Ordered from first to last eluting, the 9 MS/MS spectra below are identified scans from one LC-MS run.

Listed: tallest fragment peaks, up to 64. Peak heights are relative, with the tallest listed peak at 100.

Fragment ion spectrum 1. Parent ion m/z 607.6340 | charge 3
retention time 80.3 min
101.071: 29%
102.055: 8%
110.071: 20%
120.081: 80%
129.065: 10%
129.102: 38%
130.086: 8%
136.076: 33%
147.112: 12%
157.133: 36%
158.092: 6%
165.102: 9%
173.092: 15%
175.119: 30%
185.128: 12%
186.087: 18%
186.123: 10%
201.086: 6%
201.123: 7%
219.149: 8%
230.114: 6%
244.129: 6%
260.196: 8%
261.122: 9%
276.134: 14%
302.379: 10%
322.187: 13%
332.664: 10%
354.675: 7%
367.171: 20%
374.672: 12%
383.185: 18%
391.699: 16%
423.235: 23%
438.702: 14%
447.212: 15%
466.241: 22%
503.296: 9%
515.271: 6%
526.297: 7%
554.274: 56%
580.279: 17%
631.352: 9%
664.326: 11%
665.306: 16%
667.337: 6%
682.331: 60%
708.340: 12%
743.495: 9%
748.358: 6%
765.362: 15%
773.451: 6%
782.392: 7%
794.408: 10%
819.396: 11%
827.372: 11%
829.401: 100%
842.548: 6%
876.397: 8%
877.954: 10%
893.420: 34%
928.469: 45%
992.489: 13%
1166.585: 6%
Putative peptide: TQHVNQGQVFQMTFR (confidence 0.99)
Elemental formula: C79H121N25O23S; Theoretical neutral mass: 1819.8788 Da; Bonds covered: 13 of 14; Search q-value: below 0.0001
What each peak is:
101.071 Imm-Q
110.071 Imm-H
120.081 Imm-F
158.092 y1-NH3
175.119 y1
186.087 int QG
230.114 b2
276.134 int FQ
322.187 y2
332.664 y5-H2O^2
354.675 b6^2
367.171 b3
374.672 b7-NH3^2
383.185 b7^2
423.235 y3
438.702 b8-NH3^2
447.212 b8^2
466.241 b4
554.274 y4
580.279 b5
664.326 y5-H2O
665.306 y5-NH3
682.331 y5
708.340 b6
765.362 b7
829.401 y6
876.397 b8-NH3
893.420 b8
928.469 y7
992.489 b9

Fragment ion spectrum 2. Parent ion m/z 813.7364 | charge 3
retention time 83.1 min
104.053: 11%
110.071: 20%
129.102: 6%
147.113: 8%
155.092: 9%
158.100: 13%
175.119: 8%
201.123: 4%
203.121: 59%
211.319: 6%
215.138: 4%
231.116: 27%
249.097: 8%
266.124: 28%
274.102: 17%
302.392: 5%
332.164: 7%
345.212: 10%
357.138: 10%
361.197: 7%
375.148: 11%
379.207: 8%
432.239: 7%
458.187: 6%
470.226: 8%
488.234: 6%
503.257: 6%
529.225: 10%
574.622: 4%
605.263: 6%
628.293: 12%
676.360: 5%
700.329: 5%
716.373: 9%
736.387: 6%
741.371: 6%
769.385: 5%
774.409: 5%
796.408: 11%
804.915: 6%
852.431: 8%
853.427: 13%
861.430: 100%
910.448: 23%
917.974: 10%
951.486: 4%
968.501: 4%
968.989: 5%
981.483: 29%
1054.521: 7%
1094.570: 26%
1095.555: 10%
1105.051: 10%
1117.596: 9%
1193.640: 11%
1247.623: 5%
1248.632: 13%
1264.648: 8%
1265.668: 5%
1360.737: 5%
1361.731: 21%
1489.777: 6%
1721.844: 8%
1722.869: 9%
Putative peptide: MVTGDTLPSSGEAVLAGHNVAQER (confidence 0.99)
Elemental formula: C101H167N31O37S; Theoretical neutral mass: 2438.1860 Da; Bonds covered: 14 of 23; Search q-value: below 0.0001
What each peak is:
104.053 Imm-M
110.071 Imm-H
175.119 y1
201.123 int VT
203.121 a2
215.138 int TL
231.116 b2
266.124 int AGH
274.102 int TGD
332.164 b3
375.148 int TGDT
379.207 int LAGH
458.187 int PSSGE
503.257 y4
529.225 int PSSGEA
605.263 b6
700.329 b7-H2O
716.373 y6
769.385 y15^2
852.431 y17-H2O^2
853.427 y7
861.430 y17^2
910.448 y8
917.974 y18^2
968.501 y19^2
968.989 y19^2 isotope
981.483 y9
1054.521 y21^2
1094.570 y10
1095.555 y10 isotope
1105.051 y22^2
1193.640 y11
1721.844 y17
1722.869 y17 isotope

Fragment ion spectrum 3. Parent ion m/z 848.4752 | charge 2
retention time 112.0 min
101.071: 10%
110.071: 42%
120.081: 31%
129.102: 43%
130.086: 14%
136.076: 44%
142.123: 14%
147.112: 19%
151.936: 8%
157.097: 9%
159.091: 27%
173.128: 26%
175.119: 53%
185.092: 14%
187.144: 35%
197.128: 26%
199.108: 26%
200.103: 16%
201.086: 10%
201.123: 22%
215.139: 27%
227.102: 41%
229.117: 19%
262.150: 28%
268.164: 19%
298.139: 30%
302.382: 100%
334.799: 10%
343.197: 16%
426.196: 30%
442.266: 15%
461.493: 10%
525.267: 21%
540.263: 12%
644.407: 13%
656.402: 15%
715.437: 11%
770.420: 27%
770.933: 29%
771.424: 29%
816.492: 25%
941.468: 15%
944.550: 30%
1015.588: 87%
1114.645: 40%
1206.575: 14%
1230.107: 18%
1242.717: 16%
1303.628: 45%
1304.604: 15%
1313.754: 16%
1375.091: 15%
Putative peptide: GVPEAQVAQTALSGLVR (confidence 0.99)
Elemental formula: C73H126N22O24; Theoretical neutral mass: 1694.9315 Da; Bonds covered: 10 of 16; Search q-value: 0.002
What each peak is:
101.071 Imm-Q
129.102 a2
157.097 b2
175.119 y1
298.139 int PEA
426.196 int PEAQ
525.267 int PEAQV
644.407 y6
715.437 y7
770.420 y15^2
770.933 y15^2 isotope
771.424 y15^2 2nd isotope
816.492 y8
944.550 y9
1015.588 y10
1114.645 y11
1242.717 y12
1313.754 y13

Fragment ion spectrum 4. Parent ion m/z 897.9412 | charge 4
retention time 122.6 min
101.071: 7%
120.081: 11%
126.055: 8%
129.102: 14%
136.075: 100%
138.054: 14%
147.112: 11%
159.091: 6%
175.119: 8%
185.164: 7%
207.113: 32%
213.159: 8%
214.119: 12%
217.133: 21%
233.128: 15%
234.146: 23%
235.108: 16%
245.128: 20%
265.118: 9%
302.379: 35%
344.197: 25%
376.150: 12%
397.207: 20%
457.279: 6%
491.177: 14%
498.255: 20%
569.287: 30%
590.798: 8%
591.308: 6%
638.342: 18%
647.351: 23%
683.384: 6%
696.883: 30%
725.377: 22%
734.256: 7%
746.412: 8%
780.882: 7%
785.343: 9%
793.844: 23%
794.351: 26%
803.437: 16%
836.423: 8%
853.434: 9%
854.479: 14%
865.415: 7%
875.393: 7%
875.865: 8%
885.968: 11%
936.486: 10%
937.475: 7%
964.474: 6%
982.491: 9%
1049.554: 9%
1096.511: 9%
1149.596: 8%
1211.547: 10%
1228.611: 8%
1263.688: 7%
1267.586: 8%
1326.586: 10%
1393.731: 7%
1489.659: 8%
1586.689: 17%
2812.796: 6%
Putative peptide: AYPFVLSANLHGGSLVVNYPYDDNEQGVATYSK (confidence 0.90)
Elemental formula: C163H238N40O52; Theoretical neutral mass: 3587.7209 Da; Bonds covered: 15 of 32; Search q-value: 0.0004
What each peak is:
101.071 Imm-Q
120.081 Imm-F
129.102 y1-H2O
136.075 Imm-Y
147.112 y1
185.164 int VL-CO
207.113 a2
213.159 int VL
214.119 int VN
217.133 int PF-CO
234.146 y2
235.108 b2
245.128 int PF
265.118 int TY
344.197 int PFV
376.150 int PYD
397.207 y3
457.279 int PFVL
491.177 int PYDD
498.255 y4
569.287 y5
725.377 y7
734.256 int PYDDNE
785.343 y14-NH3^2
793.844 y14^2
794.351 y14^2 isotope
836.423 y8-NH3
853.434 y8
854.479 b17-H2O^2
875.393 y15^2
964.474 y9-H2O
982.491 y9
1096.511 y10
1211.547 y11
1326.586 y12
1489.659 y13
1586.689 y14

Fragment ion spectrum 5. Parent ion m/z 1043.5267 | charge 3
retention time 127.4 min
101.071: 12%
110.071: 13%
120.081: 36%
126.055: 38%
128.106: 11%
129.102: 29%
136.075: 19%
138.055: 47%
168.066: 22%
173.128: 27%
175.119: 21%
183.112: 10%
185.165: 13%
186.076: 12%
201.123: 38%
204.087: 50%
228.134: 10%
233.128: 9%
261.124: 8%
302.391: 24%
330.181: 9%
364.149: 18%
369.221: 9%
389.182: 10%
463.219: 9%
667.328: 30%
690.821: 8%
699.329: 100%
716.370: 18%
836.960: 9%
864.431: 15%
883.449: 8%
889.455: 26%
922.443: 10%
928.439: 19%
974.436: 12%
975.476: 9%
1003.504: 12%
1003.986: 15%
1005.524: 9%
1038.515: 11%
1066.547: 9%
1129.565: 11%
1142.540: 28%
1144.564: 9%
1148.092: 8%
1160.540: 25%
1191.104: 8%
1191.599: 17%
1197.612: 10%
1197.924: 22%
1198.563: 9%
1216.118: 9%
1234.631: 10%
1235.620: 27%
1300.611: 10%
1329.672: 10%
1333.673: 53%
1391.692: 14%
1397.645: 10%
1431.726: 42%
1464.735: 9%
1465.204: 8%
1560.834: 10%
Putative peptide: VTFDPTSSYTLEDLKPDTLYHFQLAAR (confidence 0.90)
Elemental formula: C143H214N34O45; Theoretical neutral mass: 3127.5502 Da; Bonds covered: 8 of 26; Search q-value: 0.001
What each peak is:
101.071 Imm-Q
110.071 Imm-H
120.081 Imm-F
136.075 Imm-Y
173.128 a2
175.119 y1
183.112 b2-H2O
201.123 b2
330.181 b3-H2O
364.149 int TFD
463.219 b4
716.370 y12^2
836.960 y14^2
1005.524 y8
1191.104 y20^2
1191.599 y20^2 isotope
1234.631 y21^2
1333.673 y23^2
1431.726 y12
1464.735 y25^2

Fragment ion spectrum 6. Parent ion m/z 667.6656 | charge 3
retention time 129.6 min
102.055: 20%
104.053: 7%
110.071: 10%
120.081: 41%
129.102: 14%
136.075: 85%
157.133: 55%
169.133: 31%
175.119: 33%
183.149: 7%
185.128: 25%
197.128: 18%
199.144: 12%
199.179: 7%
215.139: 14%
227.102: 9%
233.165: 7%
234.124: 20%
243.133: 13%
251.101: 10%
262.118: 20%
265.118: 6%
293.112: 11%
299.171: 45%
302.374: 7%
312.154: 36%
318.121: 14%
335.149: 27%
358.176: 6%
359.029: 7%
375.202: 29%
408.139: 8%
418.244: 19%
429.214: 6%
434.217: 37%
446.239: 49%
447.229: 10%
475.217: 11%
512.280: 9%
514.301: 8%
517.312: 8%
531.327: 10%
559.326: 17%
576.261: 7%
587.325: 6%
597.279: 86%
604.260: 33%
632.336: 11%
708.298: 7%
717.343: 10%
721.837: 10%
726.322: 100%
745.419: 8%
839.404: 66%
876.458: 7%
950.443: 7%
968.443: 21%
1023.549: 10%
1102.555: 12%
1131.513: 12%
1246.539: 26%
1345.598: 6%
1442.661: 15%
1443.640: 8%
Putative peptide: AINFLPVDYEIEYVC(cam)R (confidence 0.99)
Elemental formula: C92H137N21O27S; Theoretical neutral mass: 1999.9713 Da; Bonds covered: 14 of 15; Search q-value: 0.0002
What each peak is:
102.055 Imm-E
120.081 Imm-F
136.075 Imm-Y
157.133 a2
169.133 int PV-CO
175.119 y1
185.128 b2
197.128 int PV
215.139 int EI-CO
234.124 int NF-CO
243.133 int EI
262.118 int NF
265.118 int YE-CO
293.112 int YE
299.171 b3
312.154 int PVD
318.121 y2-NH3
335.149 y2
375.202 int INF
408.139 int DYE
418.244 a4
429.214 b4-NH3
434.217 y3
446.239 b4
475.217 int PVDY
531.327 a5
559.326 b5
597.279 y4
604.260 int PVDYE
717.343 int PVDYEI
721.837 y11^2
726.322 y5
839.404 y6
950.443 y7-H2O
968.443 y7
1131.513 y8
1246.539 y9
1345.598 y10
1442.661 y11
1443.640 y11 isotope

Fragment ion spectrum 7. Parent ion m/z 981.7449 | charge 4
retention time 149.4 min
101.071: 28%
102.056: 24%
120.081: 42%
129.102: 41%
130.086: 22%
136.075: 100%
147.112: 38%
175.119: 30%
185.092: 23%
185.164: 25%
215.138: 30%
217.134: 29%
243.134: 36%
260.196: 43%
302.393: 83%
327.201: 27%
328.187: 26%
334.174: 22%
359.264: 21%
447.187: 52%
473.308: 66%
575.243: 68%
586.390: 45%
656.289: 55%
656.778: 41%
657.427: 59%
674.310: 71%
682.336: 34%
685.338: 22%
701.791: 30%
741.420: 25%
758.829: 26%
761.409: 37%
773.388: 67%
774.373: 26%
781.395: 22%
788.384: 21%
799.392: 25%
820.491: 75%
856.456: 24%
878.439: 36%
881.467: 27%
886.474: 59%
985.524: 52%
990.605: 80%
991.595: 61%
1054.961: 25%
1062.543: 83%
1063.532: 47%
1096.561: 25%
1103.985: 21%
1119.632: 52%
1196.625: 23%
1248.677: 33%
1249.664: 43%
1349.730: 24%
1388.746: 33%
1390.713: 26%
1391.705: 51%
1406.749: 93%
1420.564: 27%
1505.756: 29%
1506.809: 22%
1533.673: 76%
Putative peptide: LEGDDRLDMNC(cam)TLPFSDQVVLVGTEEGLYALNVLK (confidence 0.99)
Elemental formula: C171H275N43O58S2; Theoretical neutral mass: 3922.9333 Da; Bonds covered: 18 of 34; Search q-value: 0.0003
What each peak is:
101.071 Imm-Q
102.056 Imm-E
120.081 Imm-F
129.102 y1-H2O
130.086 y1-NH3
136.075 Imm-Y
147.112 y1
215.138 a2
243.134 b2
260.196 y2
327.201 int QVV
334.174 int GLY
359.264 y3
447.187 int PFSD
473.308 y4
575.243 int PFSDQ
586.390 y5
657.427 y6
674.310 int PFSDQV
701.791 b12-H2O^2
758.829 b13-NH3^2
799.392 b7
820.491 y7
990.605 y9
991.595 y9 isotope
1103.985 b19^2
1119.632 y10
1248.677 y11
1249.664 y11 isotope
1349.730 y12
1388.746 y13-H2O
1406.749 y13
1420.564 b12
1505.756 y27^2
1533.673 b13

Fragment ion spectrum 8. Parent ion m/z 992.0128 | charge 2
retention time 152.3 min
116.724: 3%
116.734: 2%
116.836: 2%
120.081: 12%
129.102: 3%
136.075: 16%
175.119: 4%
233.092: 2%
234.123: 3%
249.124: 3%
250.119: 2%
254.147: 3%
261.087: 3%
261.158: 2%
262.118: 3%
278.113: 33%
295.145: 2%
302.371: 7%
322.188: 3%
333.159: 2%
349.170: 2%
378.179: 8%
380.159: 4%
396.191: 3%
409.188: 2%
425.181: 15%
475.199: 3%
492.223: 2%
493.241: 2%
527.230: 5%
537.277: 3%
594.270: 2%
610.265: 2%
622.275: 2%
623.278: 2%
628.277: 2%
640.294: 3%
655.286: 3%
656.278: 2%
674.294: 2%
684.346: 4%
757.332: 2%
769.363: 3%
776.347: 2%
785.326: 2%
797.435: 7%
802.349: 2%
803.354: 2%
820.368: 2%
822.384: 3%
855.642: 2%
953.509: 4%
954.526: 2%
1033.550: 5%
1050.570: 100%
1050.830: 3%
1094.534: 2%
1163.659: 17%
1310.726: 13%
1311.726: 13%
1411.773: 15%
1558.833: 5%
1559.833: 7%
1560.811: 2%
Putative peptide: YNFFTFLPGVLFSQFR (confidence 0.99)
Elemental formula: C100H135N21O22; Theoretical neutral mass: 1982.0091 Da; Bonds covered: 12 of 15; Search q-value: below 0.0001
What each peak is:
120.081 Imm-F
136.075 Imm-Y
175.119 y1
234.123 int NF-CO
249.124 int FT
250.119 a2
254.147 int PGV
261.087 b2-NH3
261.158 int FL
262.118 int NF
278.113 b2
295.145 int FF
322.188 y2
378.179 int FFT-H2O
396.191 int FFT
409.188 int NFF
425.181 b3
537.277 y4
655.286 b5-H2O
656.278 b5-NH3
684.346 y5
797.435 y6
802.349 b6-H2O
803.354 b6-H2O isotope
820.368 b6
953.509 y8
954.526 y8 isotope
1033.550 y9-NH3
1050.570 y9
1163.659 y10
1310.726 y11
1311.726 y11 isotope
1411.773 y12
1558.833 y13
1559.833 y13 isotope
1560.811 y13 2nd isotope

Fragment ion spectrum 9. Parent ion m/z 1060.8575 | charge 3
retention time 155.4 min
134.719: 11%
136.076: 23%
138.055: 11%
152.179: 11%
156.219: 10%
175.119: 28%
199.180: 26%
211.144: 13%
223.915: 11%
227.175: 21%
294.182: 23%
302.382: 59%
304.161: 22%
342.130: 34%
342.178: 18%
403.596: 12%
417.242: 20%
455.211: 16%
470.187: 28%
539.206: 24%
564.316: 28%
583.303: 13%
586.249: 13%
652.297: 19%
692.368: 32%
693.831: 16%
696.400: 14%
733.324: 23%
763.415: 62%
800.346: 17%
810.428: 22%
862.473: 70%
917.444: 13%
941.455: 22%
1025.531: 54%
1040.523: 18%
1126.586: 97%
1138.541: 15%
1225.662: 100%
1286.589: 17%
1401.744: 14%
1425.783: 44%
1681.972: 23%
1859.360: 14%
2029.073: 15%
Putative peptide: LLEPEDIMVDMPDEQSIVTYVAQFLER (confidence 0.99)
Elemental formula: C141H222N32O47S2; Theoretical neutral mass: 3179.5407 Da; Bonds covered: 16 of 26; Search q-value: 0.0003
What each peak is:
136.076 Imm-Y
175.119 y1
199.180 a2
227.175 b2
304.161 y2
342.130 int PED
417.242 y3
455.211 int PEDI
470.187 int PDEQ
564.316 y4
586.249 int PEDIM
692.368 y5
763.415 y6
810.428 b7
862.473 y7
941.455 b8
1025.531 y8
1040.523 b9
1126.586 y9
1225.662 y10
1286.589 b11
1425.783 y12

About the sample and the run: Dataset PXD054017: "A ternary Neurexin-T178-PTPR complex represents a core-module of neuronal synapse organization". The study's record names Mus musculus and Rattus norvegicus. Brain or neuron membrane fractions solubilized in CL-91, affinity-purified, run briefly on SDS-PAGE, lanes cut in two sections, in-gel trypsin digest; nanoLC C18, acetic acid/acetonitrile gradient, Orbitrap Elite (CID top10) or Q Exactive HF-X (HCD top25), positive mode. Conditions of this sample: material: brain membrane fraction; treatment: none (input membranes); method: Q Exactive HF-X, HCD top25. Protease used: trypsin. Spectra were acquired by HCD fragmentation.